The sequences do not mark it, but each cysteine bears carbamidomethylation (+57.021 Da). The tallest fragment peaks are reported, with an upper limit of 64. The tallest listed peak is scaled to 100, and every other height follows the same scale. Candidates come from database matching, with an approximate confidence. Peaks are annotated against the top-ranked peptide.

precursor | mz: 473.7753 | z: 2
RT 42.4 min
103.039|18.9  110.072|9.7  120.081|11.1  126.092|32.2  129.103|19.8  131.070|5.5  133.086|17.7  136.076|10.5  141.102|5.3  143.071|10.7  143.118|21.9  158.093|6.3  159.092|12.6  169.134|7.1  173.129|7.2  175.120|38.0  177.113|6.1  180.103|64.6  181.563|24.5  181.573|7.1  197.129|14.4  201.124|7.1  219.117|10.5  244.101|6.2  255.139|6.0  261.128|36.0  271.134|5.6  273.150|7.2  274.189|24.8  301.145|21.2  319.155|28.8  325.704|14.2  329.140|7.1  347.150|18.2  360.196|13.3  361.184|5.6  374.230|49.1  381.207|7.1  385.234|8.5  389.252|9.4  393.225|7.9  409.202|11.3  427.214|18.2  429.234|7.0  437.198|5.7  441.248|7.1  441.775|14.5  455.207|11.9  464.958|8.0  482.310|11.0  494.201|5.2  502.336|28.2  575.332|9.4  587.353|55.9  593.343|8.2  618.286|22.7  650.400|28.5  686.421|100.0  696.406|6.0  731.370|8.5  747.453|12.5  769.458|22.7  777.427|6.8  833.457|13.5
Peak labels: 175.120 [y1], 274.189 [y2], 587.353 [y5], 686.421 [y6], 833.457 [y7], 261.128 [b2], 360.196 [b3], 158.093 [y1-NH3], 769.458 [y7-CH4SO], 197.129 [b2-CH4SO], 441.775 [prec-CH4SO^2]
Candidate: IM(+15.99)VLAEVR (0.99)
Elemental formula: C41H75N11O12S; Monoisotopic mass: 945.5317 Da; Bond coverage: 5 of 7; Taxon: Saccharomyces cerevisiae; Observed mass: 945.536 Da; Stretches of unproven order: L4-E6

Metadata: Source species: Saccharomyces cerevisiae. Sample conditions: material: cells; medium: medium lacking leucine and uracil. Proteins were digested with trypsin. The fragmentation method was HCD, and the measurements were made on Orbitrap Eclipse.